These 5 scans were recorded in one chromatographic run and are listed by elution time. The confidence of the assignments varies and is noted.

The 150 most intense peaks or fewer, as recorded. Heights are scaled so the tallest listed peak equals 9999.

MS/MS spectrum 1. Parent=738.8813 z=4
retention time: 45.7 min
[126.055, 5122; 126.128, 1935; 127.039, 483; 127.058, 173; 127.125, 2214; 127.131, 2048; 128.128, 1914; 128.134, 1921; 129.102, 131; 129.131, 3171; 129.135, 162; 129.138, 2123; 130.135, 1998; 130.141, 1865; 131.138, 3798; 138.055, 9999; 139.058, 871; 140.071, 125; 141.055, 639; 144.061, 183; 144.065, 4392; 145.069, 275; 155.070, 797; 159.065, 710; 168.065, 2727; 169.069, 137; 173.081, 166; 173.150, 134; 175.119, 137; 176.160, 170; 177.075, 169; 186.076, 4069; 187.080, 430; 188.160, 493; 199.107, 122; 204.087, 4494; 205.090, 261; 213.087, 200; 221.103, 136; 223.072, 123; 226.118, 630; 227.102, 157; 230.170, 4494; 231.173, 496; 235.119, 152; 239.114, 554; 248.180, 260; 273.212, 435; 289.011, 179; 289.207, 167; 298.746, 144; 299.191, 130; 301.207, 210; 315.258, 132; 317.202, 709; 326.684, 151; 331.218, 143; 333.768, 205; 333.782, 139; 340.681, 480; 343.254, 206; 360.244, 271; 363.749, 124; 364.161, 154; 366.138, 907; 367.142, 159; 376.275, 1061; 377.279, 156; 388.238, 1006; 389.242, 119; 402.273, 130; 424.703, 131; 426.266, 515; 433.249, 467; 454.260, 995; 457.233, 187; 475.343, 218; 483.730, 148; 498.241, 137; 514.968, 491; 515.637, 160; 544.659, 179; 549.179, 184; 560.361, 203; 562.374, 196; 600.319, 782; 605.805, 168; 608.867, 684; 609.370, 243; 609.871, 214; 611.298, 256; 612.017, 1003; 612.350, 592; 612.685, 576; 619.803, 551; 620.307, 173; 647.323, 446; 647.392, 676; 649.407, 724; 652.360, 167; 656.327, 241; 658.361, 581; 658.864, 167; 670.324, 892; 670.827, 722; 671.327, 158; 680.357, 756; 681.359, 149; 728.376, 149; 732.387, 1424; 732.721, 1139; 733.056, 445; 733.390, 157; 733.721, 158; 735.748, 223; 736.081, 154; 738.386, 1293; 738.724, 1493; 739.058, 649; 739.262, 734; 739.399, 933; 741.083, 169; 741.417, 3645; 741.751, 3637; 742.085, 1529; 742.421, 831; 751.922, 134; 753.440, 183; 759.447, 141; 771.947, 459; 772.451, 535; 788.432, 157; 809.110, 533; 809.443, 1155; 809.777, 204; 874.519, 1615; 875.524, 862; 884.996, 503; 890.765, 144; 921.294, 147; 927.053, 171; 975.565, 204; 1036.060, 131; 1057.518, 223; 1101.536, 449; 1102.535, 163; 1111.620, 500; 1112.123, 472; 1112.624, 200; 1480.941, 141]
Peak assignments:
376.28 → y1
560.36 → y3
647.39 → y4
608.87 → y7^2+
771.95 → y10^2+
514.97 → y10^3+
885.00 → y12^2+
317.20 → b1
454.26 → b2
680.36 → b4
340.68 → b4^2+
788.43 → b10^2+
289.21 → a1
426.27 → a2
652.36 → a4
138.06 → oxonium HexNAc fragment
144.07 → oxonium HexNAc fragment
168.07 → oxonium HexNAc-2H2O
186.08 → oxonium HexNAc-H2O
204.09 → oxonium HexNAc
366.14 → oxonium HexHexNAc
741.42 → Y0^3+
809.11 → Y1^3+
1111.62 → Y0^2+
199.11 → int(TP)
226.12 → int(PQ)
227.10 → int(PE)
235.12 → int(HP)
364.16 → int(HPE)
230.17 → intact tag
126.13 → reporter
127.13 → reporter
127.13 → reporter
128.13 → reporter
128.13 → reporter
129.13 → reporter
129.14 → reporter
129.14 → reporter
130.14 → reporter
130.14 → reporter
131.14 → reporter
139.06 → oxonium HexNAc fragment isotope
145.07 → oxonium HexNAc fragment isotope
169.07 → oxonium HexNAc-2H2O isotope
187.08 → oxonium HexNAc-H2O isotope
205.09 → oxonium HexNAc isotope
231.17 → intact tag isotope
367.14 → oxonium HexHexNAc isotope
377.28 → y1 isotope
609.37 → y7^2+ isotope
609.87 → y7^2+ 2nd isotope
681.36 → b4 isotope
741.75 → Y0^3+ isotope
742.09 → Y0^3+ 2nd isotope
742.42 → Y0^3+ 3rd isotope
772.45 → y10^2+ isotope
809.44 → Y1^3+ isotope
809.78 → Y1^3+ 2nd isotope
1112.12 → Y0^2+ isotope
1112.62 → Y0^2+ 2nd isotope
Rank 1: (+229.16)-SHPEPQTPK(+229.16)DSPSK(+229.16), carrying O-linked sugar of composition HexNAc2Hex2 (+730.264 Da) at an undetermined site (prob. 90%)

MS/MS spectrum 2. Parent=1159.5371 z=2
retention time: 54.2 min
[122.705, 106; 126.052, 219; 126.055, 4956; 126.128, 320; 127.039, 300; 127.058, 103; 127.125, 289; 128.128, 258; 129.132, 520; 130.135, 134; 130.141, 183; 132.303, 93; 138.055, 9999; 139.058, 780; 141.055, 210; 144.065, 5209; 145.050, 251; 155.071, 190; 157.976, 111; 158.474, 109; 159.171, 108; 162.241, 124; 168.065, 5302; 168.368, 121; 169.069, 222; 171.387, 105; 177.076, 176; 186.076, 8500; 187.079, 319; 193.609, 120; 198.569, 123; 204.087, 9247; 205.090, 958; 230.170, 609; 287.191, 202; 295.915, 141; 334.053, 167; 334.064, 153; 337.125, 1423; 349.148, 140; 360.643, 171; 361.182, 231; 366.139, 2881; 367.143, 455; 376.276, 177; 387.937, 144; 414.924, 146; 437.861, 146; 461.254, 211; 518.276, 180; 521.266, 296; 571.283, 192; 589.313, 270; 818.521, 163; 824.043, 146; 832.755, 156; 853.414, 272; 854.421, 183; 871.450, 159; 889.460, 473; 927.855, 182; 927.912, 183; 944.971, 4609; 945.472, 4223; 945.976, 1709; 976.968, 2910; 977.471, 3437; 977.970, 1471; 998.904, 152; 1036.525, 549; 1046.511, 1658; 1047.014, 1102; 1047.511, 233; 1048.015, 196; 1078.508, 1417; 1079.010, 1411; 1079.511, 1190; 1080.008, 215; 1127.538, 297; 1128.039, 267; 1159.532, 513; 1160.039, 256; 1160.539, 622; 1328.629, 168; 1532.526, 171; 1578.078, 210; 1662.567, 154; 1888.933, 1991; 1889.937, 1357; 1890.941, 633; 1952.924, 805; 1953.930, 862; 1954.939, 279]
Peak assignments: nothing assigned
Rank 1: no peptide assigned

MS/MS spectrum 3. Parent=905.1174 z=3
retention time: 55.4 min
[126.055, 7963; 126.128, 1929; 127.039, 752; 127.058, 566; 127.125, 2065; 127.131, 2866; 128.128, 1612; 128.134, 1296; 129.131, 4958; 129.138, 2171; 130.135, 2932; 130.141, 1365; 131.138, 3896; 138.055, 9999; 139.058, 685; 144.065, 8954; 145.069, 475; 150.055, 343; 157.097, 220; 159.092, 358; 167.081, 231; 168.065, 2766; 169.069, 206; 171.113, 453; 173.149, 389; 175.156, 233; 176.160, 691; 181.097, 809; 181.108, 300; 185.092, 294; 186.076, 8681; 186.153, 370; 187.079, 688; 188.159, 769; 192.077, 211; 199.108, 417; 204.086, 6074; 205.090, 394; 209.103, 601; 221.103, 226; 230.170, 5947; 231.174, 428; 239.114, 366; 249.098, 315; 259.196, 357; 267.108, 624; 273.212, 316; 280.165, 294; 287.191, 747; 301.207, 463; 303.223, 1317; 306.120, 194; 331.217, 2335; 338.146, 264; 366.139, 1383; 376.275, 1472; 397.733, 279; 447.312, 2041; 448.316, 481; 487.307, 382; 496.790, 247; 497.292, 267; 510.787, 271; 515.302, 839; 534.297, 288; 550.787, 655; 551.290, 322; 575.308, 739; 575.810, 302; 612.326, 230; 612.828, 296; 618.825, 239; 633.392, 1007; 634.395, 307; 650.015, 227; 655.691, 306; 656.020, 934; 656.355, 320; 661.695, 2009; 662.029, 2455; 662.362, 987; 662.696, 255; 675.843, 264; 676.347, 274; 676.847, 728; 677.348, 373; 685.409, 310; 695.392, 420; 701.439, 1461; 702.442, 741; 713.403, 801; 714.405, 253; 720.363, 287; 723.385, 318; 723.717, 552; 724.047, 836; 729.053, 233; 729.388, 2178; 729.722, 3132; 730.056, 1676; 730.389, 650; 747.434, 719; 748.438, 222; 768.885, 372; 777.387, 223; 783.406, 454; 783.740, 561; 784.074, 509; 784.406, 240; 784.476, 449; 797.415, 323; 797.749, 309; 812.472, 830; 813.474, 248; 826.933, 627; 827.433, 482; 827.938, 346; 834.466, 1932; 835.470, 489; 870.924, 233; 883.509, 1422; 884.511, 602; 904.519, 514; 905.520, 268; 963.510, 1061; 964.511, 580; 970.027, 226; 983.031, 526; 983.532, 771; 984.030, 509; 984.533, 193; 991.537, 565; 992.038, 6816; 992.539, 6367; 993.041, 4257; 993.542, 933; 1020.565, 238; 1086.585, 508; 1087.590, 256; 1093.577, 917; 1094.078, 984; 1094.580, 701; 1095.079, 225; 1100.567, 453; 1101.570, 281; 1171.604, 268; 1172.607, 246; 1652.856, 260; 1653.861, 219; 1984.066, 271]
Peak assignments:
376.28 → y1
447.31 → y2
633.39 → y3
747.43 → y4
834.47 → y5
963.51 → y6
1100.57 → y7
550.79 → y7^2+
1171.60 → y8
1652.86 → y13
826.93 → y13^2+
331.22 → b1
515.30 → b3
713.40 → b5
812.47 → b6
883.51 → b7
1020.57 → b8
510.79 → b8^2+
575.31 → b9^2+
618.83 → b10^2+
675.84 → b11^2+
768.89 → b12^2+
497.29 → b3-H2O
695.39 → b5-H2O
303.22 → a1
487.31 → a3
685.41 → a5
784.48 → a6
138.06 → oxonium HexNAc fragment
144.07 → oxonium HexNAc fragment
168.07 → oxonium HexNAc-2H2O
186.08 → oxonium HexNAc-H2O
204.09 → oxonium HexNAc
366.14 → oxonium HexHexNAc
661.70 → Y0^3+
729.39 → Y1^3+
992.04 → Y0^2+
1093.58 → Y1^2+
157.10 → int(PS-CO)
167.08 → int(PS-H2O)
171.11 → int(VA)
181.10 → int(PT-H2O)
181.11 → int(AH-CO)
185.09 → int(PS)
199.11 → int(PT)
209.10 → int(AH)
239.11 → int(HE-CO)
249.10 → int(HE-H2O)
267.11 → int(HE)
338.15 → int(AHE)
159.09 → immonium W
230.17 → intact tag
126.13 → reporter
127.13 → reporter
127.13 → reporter
128.13 → reporter
128.13 → reporter
129.13 → reporter
129.14 → reporter
130.14 → reporter
130.14 → reporter
131.14 → reporter
139.06 → oxonium HexNAc fragment isotope
145.07 → oxonium HexNAc fragment isotope
169.07 → oxonium HexNAc-2H2O isotope
187.08 → oxonium HexNAc-H2O isotope
205.09 → oxonium HexNAc isotope
231.17 → intact tag isotope
448.32 → y2 isotope
551.29 → y7^2+ isotope
575.81 → b9^2+ isotope
634.40 → y3 isotope
662.03 → Y0^3+ isotope
662.36 → Y0^3+ 2nd isotope
662.70 → Y0^3+ 3rd isotope
676.35 → b11^2+ isotope
714.41 → b5 isotope
729.72 → Y1^3+ isotope
730.06 → Y1^3+ 2nd isotope
730.39 → Y1^3+ 3rd isotope
748.44 → y4 isotope
813.47 → b6 isotope
827.43 → y13^2+ isotope
827.94 → y13^2+ 2nd isotope
835.47 → y5 isotope
884.51 → b7 isotope
964.51 → y6 isotope
992.54 → Y0^2+ isotope
993.04 → Y0^2+ 2nd isotope
993.54 → Y0^2+ 3rd isotope
1094.08 → Y1^2+ isotope
1094.58 → Y1^2+ 2nd isotope
1095.08 → Y1^2+ 3rd isotope
1101.57 → y7 isotope
1172.61 → y8 isotope
1653.86 → y13 isotope
Rank 1: (+229.16)-TPSPTVAHESNWAK(+229.16) and O-linked sugar of composition HexNAc2Hex2 (+730.264 Da), position not fixed by the fragments (prob. 90%)

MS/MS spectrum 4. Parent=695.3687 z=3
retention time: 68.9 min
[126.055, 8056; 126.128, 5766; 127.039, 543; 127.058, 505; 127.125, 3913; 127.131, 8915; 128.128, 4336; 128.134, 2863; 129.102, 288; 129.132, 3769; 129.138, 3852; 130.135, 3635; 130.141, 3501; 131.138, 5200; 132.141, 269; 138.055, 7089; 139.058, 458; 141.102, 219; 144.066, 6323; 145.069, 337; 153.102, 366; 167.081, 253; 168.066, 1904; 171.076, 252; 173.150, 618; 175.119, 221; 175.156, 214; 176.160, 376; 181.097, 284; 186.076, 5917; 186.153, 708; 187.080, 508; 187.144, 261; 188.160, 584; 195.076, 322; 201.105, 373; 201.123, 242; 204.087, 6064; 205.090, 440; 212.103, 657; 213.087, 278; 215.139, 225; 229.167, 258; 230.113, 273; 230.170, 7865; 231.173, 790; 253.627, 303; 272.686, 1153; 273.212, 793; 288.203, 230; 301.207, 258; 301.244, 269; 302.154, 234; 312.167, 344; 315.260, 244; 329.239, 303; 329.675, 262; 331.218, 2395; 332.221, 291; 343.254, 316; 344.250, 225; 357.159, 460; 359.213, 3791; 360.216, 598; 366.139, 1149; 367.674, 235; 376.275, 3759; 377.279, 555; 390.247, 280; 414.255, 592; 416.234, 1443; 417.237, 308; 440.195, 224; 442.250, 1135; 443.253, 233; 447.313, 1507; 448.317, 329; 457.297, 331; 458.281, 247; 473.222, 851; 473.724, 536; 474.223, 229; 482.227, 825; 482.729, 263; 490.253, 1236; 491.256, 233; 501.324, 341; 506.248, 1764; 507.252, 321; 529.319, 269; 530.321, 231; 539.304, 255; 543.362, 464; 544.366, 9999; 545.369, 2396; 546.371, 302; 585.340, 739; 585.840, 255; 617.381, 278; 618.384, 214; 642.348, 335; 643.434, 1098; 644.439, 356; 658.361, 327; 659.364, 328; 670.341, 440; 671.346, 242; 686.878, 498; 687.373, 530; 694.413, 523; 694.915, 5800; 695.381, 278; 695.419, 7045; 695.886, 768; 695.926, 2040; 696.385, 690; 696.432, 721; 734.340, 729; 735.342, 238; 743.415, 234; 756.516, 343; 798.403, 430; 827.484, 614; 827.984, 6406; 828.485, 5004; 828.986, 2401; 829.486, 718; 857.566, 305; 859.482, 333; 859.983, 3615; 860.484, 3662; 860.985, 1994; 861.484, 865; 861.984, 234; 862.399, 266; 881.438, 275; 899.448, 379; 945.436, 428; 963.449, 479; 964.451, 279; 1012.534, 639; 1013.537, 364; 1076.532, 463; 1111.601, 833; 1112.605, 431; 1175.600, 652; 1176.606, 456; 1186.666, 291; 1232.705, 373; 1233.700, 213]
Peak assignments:
376.28 → y1
447.31 → y2
544.37 → y3
272.69 → y3^2+
643.43 → y4
756.52 → y5
857.57 → y6
359.21 → b1
506.25 → b2
734.34 → b4
862.40 → b5
963.45 → b6
1076.53 → b7
1175.60 → b8
442.25 → b2-CH4SO
539.30 → b3-CH4SO
670.34 → b4-CH4SO
798.40 → b5-CH4SO
899.45 → b6-CH4SO
945.44 → b6-H2O
1012.53 → b7-CH4SO
1111.60 → b8-CH4SO
331.22 → a1
138.06 → oxonium HexNAc fragment
144.07 → oxonium HexNAc fragment
168.07 → oxonium HexNAc-2H2O
186.08 → oxonium HexNAc-H2O
204.09 → oxonium HexNAc
366.14 → oxonium HexHexNAc
859.98 → Y0^2+
187.14 → int(TL-CO)
212.10 → int(QT-H2O)
215.14 → int(TL)
230.11 → int(QT)
357.16 → int(PMQ)
230.17 → intact tag
126.13 → reporter
127.13 → reporter
127.13 → reporter
128.13 → reporter
128.13 → reporter
129.13 → reporter
129.14 → reporter
130.14 → reporter
130.14 → reporter
131.14 → reporter
132.14 → reporter isotope
139.06 → oxonium HexNAc fragment isotope
145.07 → oxonium HexNAc fragment isotope
187.08 → oxonium HexNAc-H2O isotope
205.09 → oxonium HexNAc isotope
231.17 → intact tag isotope
332.22 → a1 isotope
360.22 → b1 isotope
377.28 → y1 isotope
443.25 → b2-CH4SO isotope
448.32 → y2 isotope
507.25 → b2 isotope
545.37 → y3 isotope
546.37 → y3 2nd isotope
644.44 → y4 isotope
671.35 → b4-CH4SO isotope
735.34 → b4 isotope
860.48 → Y0^2+ isotope
860.99 → Y0^2+ 2nd isotope
861.48 → Y0^2+ 3rd isotope
964.45 → b6 isotope
1013.54 → b7-CH4SO isotope
1112.61 → b8-CH4SO isotope
1176.61 → b8 isotope
Rank 1: (+229.16)-EM(+15.99)PMQT(+365.13)LVPAK(+229.16) (prob. 90%)
Molecular formula: C84[13C]8H156N16[15N]2O31S2 | Error: +0.4 ppm | Bonds covered: 9 of 10 | Residues whose order the peaks leave open: P3-M4

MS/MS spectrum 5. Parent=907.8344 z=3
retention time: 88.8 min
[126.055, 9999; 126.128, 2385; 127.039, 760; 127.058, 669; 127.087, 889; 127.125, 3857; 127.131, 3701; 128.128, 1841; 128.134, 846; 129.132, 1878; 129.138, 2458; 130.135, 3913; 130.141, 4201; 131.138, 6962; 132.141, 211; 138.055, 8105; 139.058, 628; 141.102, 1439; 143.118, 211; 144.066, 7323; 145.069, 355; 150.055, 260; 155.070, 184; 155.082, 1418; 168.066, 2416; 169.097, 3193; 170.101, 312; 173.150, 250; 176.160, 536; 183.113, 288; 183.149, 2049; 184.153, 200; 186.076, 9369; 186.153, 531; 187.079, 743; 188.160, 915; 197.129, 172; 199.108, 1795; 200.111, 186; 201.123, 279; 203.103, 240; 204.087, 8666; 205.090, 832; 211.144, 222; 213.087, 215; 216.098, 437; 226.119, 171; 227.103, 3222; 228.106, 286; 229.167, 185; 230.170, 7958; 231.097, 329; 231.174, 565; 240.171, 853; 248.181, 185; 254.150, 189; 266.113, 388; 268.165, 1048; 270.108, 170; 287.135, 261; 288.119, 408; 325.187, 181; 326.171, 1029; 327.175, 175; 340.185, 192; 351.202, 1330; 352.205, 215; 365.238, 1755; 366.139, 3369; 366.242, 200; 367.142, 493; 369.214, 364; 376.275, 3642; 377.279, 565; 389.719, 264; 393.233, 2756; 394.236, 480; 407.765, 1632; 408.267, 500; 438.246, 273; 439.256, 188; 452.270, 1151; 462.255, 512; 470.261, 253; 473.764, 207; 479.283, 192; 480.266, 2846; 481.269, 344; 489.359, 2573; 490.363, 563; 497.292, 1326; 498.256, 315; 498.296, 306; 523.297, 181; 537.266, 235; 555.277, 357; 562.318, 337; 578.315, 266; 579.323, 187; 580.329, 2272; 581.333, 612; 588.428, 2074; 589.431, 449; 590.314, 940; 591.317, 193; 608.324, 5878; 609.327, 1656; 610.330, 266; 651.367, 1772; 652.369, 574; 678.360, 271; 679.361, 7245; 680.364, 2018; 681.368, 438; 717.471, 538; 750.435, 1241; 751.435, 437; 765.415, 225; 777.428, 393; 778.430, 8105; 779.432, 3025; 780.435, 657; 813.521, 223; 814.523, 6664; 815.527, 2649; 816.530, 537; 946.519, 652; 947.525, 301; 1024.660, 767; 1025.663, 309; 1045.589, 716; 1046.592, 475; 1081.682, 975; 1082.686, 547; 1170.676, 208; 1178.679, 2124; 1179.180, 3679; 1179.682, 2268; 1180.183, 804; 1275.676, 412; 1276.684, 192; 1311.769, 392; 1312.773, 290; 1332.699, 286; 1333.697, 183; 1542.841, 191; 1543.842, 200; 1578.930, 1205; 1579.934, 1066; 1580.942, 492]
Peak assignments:
376.28 → y1
489.36 → y2
588.43 → y3
717.47 → y4
814.52 → y5
407.77 → y5^2+
1024.66 → y7
1081.68 → y8
1311.77 → y10
1578.93 → y13
393.23 → b1
480.27 → b2
608.32 → b3
679.36 → b4
778.43 → b5
946.52 → b7
1045.59 → b8
1275.68 → b10
1332.70 → b11
1542.84 → b13
462.26 → b2-H2O
590.31 → b3-H2O
365.24 → a1
452.27 → a2
580.33 → a3
651.37 → a4
750.44 → a5
138.06 → oxonium HexNAc fragment
144.07 → oxonium HexNAc fragment
168.07 → oxonium HexNAc-2H2O
186.08 → oxonium HexNAc-H2O
204.09 → oxonium HexNAc
366.14 → oxonium HexHexNAc
1178.68 → Y0^2+
127.09 → int(GP-CO)
141.10 → int(PA-CO)
155.08 → int(GP)
169.10 → int(PA)
183.11 → int(VT-H2O)
183.15 → int(PI-CO)
197.13 → int(VP)
199.11 → int(PE-CO)
201.12 → int(VT)
203.10 → int(TE-CO)
211.14 → int(PI)
213.09 → int(TE-H2O)
216.10 → int(SQ)
227.10 → int(PE)
231.10 → int(TE)
268.17 → int(AVP)
270.11 → int(TEG-H2O)
287.14 → int(SQA)
288.12 → int(TEG)
326.17 → int(PEV)
340.19 → int(IPE)
369.21 → int(PAVT)
439.26 → int(IPEV)
498.26 → int(PAVTE)
555.28 → int(PAVTEG)
230.17 → intact tag
126.13 → reporter
127.13 → reporter
127.13 → reporter
128.13 → reporter
128.13 → reporter
129.13 → reporter
129.14 → reporter
130.14 → reporter
130.14 → reporter
131.14 → reporter
132.14 → reporter isotope
139.06 → oxonium HexNAc fragment isotope
145.07 → oxonium HexNAc fragment isotope
170.10 → int(PA) isotope
184.15 → int(PI-CO) isotope
187.08 → oxonium HexNAc-H2O isotope
200.11 → int(PE-CO) isotope
205.09 → oxonium HexNAc isotope
228.11 → int(PE) isotope
231.17 → intact tag isotope
327.18 → int(PEV) isotope
366.24 → a1 isotope
367.14 → oxonium HexHexNAc isotope
377.28 → y1 isotope
394.24 → b1 isotope
408.27 → y5^2+ isotope
481.27 → b2 isotope
490.36 → y2 isotope
581.33 → a3 isotope
589.43 → y3 isotope
591.32 → b3-H2O isotope
609.33 → b3 isotope
610.33 → b3 2nd isotope
652.37 → a4 isotope
680.36 → b4 isotope
681.37 → b4 2nd isotope
751.44 → a5 isotope
779.43 → b5 isotope
780.44 → b5 2nd isotope
815.53 → y5 isotope
816.53 → y5 2nd isotope
947.53 → b7 isotope
1025.66 → y7 isotope
1046.59 → b8 isotope
1082.69 → y8 isotope
1179.18 → Y0^2+ isotope
1179.68 → Y0^2+ 2nd isotope
1180.18 → Y0^2+ 3rd isotope
1276.68 → b10 isotope
1312.77 → y10 isotope
1333.70 → b11 isotope
1543.84 → b13 isotope
1579.93 → y13 isotope
1580.94 → y13 2nd isotope
Rank 1: (+229.16)-YSQAVPAVTEGPIPEVLK(+229.16), carrying O-linked sugar of composition HexNAc1Hex1 (+365.132 Da) at an undetermined site (prob. 90%)

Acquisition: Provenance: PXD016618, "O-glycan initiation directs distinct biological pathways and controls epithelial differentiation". The sample analysed here came from Homo sapiens. Reduction, alkylation, tryptic digestion, neuraminidase desialylation, TMT10plex labelling of wild type and GALNT1/2/3 knockout clones, Jacalin lectin weak affinity enrichment, high pH fractionation; nanoLC on Orbitrap Fusion with HCD/ETD fragmentation. Proteolysis was carried out with trypsin.